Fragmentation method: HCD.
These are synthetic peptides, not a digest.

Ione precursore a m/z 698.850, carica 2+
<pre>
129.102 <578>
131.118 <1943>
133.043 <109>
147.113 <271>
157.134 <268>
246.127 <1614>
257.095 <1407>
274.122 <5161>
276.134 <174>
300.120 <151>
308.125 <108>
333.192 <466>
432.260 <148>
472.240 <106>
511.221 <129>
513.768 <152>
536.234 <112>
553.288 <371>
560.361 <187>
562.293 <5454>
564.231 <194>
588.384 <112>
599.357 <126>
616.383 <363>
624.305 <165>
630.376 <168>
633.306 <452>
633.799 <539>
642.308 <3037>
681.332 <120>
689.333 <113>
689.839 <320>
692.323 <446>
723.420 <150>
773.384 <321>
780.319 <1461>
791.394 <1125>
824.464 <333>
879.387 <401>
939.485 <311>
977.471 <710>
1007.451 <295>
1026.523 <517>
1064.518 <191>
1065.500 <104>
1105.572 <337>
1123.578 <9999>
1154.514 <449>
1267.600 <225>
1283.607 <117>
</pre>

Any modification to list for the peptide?
Yes, list carbamidomethylation on C2.

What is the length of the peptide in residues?
The peptide is 11 residues long.

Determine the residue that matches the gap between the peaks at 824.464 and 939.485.
The two peaks differ by 115.021; this matches aspartate (D), residue mass 115.027.

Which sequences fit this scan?
IC(+57.02)PSDTYKVWK
Match probability: 99%

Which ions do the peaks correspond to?
- y1-H2O, 129.102
- imm. C(cam), 133.043
- y1, 147.113
- a2, 246.127
- b2, 274.122
- int. PSD, 300.120
- y2, 333.192
- y3, 432.260
- y8^2, 513.768
- y9-H2O^2, 553.288
- y4, 560.361
- y9^2, 562.293
- int. PSDTY, 564.231
- y10-H2O^2, 633.306
- y10-NH3^2, 633.799
- y10^2, 642.308
- precursor-H2O^2, 689.839
- int. PSDTYK, 692.323
- y5, 723.420
- y6, 824.464
- y7, 939.485
- y8, 1026.523
- b9, 1064.518
- y9-H2O, 1105.572
- y9, 1123.578
- y10, 1283.607

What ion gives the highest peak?
Peak at m/z 1123.578, assigned y9: the last 9 residues (PSDTYKVWK), charge 1+.